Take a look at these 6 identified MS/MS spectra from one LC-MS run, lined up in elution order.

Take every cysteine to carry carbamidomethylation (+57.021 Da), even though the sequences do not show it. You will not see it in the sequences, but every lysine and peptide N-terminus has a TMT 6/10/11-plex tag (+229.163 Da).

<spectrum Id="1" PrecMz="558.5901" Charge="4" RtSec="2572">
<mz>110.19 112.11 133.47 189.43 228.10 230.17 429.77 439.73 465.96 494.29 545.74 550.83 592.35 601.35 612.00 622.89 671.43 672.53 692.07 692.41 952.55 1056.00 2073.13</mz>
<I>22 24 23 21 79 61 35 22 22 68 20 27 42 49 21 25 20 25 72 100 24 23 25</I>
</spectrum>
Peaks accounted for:
* 230.17 = whole tag
* 429.77 = b4^2
* 494.29 = b5^2
* 550.83 = b6^2
* 592.35 = b7-H2O^2
* 601.35 = b7^2
* 622.89 = y9^2
* 671.43 = y4-NH3
Peptide call: KAAEEITLQTGVKR (strong, 90%)
Error: -13.6 ppm
Source protein: Methionine synthase (Mtr, A6H5Y3)

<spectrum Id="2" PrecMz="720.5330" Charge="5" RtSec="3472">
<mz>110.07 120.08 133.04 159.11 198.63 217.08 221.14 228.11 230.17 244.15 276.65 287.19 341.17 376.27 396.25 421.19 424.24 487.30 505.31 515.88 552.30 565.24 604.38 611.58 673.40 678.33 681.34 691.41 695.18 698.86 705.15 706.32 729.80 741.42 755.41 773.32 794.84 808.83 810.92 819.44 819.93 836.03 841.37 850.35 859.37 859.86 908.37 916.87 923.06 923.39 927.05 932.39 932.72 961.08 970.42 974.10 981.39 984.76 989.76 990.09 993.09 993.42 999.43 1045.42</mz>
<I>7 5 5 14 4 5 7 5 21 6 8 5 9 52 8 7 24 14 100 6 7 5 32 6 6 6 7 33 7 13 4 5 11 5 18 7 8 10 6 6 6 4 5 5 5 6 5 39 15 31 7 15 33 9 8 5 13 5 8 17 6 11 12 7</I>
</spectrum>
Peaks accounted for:
* 110.07 = immonium H
* 120.08 = immonium F
* 133.04 = immonium C(cam)
* 217.08 = internal TD
* 230.17 = whole tag
* 244.15 = y2-H2O^2
* 276.65 = b3^2
* 287.19 = b1
* 341.17 = b4^2
* 376.27 = y1
* 396.25 = a2
* 421.19 = b5^2
* 424.24 = b2
* 487.30 = y2-H2O
* 505.31 = y2
* 515.88 = b10^3
* 552.30 = b3
* 604.38 = y3
* 611.58 = b13^3
* 673.40 = y4-H2O
* 681.34 = b4
* 691.41 = y4
* 698.86 = y9^2
* 729.80 = b9^2
* 755.41 = y10^2
* 773.32 = b10^2
* 808.83 = b11^2
* 810.92 = y11-NH3^2
* 819.44 = y11^2
* 819.93 = y11^2+i
* 836.03 = b18^3
* 841.37 = b5
* 850.35 = b12-H2O^2
* 908.37 = b13-NH3^2
* 916.87 = b13^2
* 932.39 = b20^3
* 932.72 = b20^3+i
* 981.39 = b14^2
* 1045.42 = b15^2
Peptide call: GHQECWCRDSATDEQLFRCELSVEK (very strong, 99%)
Error: -14.4 ppm
Source protein: Geranylgeranyl transferase type-2 subunit alpha (Rabggta, Q9JHK4)

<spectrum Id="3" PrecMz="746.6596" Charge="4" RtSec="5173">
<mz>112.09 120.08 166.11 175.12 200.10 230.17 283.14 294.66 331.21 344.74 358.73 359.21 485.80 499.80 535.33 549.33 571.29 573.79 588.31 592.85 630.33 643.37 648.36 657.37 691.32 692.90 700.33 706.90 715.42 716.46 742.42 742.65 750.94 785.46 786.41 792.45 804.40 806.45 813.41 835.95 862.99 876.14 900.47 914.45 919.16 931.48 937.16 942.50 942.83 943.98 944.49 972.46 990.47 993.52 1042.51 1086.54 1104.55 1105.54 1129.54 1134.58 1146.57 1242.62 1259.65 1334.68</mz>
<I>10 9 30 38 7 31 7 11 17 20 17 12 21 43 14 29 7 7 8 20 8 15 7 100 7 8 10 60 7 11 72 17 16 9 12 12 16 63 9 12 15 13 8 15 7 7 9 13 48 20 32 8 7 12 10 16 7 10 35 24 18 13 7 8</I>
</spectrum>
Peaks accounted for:
* 112.09 = immonium R-NH3
* 166.11 = y2^2
* 175.12 = y1
* 200.10 = internal AQ
* 230.17 = whole tag
* 283.14 = internal PGQ
* 294.66 = y4^2
* 331.21 = y2
* 358.73 = b2^2
* 359.21 = b1
* 499.80 = b5^2
* 549.33 = b6^2
* 571.29 = y4-NH3
* 573.79 = y9^2
* 588.31 = y4
* 592.85 = b7^2
* 630.33 = y10^2
* 648.36 = b8-H2O^2
* 657.37 = b8^2
* 700.33 = y5-NH3
* 706.90 = b9^2
* 716.46 = b2
* 742.42 = b10^2
* 786.41 = y13^2
* 806.45 = b11^2
* 813.41 = y6-NH3
* 835.95 = y14^2
* 862.99 = b12^2
* 900.47 = y15^2
* 914.45 = y7-NH3
* 931.48 = y7
* 943.98 = y16^2
* 944.49 = y16^2+i
* 993.52 = y17^2
* 1042.51 = y8-NH3
* 1129.54 = y9-NH3
* 1134.58 = y20^2
* 1146.57 = y9
* 1242.62 = y10-NH3
* 1259.65 = y10
Peptide call: EKPGQVSEVAQLISQTLEQERR (very strong, 99%)
Error: -13.8 ppm
Source protein: Neurabin-1 (Ppp1r9a, H3BJD6)

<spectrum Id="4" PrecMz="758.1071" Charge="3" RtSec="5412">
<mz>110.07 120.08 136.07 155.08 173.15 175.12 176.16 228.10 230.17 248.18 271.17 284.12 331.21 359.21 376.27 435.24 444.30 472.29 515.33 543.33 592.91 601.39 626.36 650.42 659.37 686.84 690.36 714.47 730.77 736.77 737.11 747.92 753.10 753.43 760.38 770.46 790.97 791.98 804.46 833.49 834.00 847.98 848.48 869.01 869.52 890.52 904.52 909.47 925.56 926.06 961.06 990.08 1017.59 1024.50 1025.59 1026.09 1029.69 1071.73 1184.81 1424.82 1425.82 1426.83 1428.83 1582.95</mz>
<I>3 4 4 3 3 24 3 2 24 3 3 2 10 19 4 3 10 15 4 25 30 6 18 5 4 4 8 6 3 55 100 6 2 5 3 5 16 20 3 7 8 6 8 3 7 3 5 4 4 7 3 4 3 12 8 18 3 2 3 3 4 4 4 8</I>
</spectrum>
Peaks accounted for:
* 175.12 = y1
* 230.17 = whole tag
* 271.17 = y2-NH3
* 284.12 = internal PGE
* 331.21 = a1
* 359.21 = b1
* 444.30 = a2
* 472.29 = b2
* 515.33 = a3
* 543.33 = b3
* 592.91 = y8^2
* 601.39 = y5
* 626.36 = b4-CH4SO
* 650.42 = y9^2
* 690.36 = b4
* 714.47 = y6
* 736.77 = parent-CH4SO^3
* 737.11 = parent-CH4SO^3+i
* 791.98 = y12^2
* 909.47 = b7-CH4SO
* 1024.50 = b8-CH4SO
* 1071.73 = y7
* 1184.81 = y8
* 1582.95 = y12
Peptide call: ELAM[Oxidation]PGEDLKLSLILR (very strong, 99%)
Error: -12.4 ppm
Source protein: Elongation factor Tu, mitochondrial (Tufm, Q8BFR5)

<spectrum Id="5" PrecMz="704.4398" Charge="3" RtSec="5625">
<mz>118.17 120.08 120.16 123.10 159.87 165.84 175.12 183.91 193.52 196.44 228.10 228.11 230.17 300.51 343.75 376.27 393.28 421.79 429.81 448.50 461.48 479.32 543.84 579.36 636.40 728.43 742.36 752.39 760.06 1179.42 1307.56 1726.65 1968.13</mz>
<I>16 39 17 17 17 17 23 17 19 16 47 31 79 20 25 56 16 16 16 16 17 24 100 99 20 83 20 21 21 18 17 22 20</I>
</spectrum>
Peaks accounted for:
* 120.08 = immonium F
* 175.12 = y1
* 230.17 = whole tag
* 343.75 = b2^2
* 393.28 = b3^2
* 479.32 = b5^2
* 543.84 = b6^2
* 579.36 = b7^2
* 728.43 = y6
Peptide call: KVVTAEAIIPFPLVR (strong, 90%)
Error: -14.6 ppm
Source protein: Protein misato homolog 1 (Msto1, Q2YDW2)

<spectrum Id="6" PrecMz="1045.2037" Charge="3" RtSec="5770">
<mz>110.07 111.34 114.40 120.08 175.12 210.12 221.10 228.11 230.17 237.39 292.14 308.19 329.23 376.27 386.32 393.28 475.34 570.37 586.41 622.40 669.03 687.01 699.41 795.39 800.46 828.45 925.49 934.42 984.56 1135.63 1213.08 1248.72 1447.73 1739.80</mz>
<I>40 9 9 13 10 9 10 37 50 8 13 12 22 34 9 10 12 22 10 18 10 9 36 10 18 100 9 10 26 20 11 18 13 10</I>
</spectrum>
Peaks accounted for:
* 110.07 = immonium H
* 120.08 = immonium F
* 230.17 = whole tag
* 292.14 = internal PGH
* 308.19 = internal PPL
* 329.23 = b1
* 376.27 = y1
* 475.34 = y2
* 570.37 = b3
* 622.40 = y3
* 699.41 = b4
* 800.46 = a5
* 828.45 = b5
* 925.49 = b6
* 934.42 = y15-H2O^2
* 984.56 = y6
* 1135.63 = b8
* 1213.08 = b20^2
* 1248.72 = b9
* 1447.73 = y11
Peptide call: VLQEEPPLLPGHM[Oxidation]GFSGDFQSFVK (strong, 90%)
Error: -14.9 ppm
Source protein: Dual specificity mitogen-activated protein kinase kinase 7 (Map2k7, Q8CE90)

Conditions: The biological material was derived from Mus musculus. Experimental condition: run type: fraction series; material: striatum; mixed conditions: vehicle + L-dopa and sitagliptin + L-dopa; fraction: fraction 11. Proteolysis: trypsin. How were the spectra acquired? On Orbitrap Exploris 240, using HCD.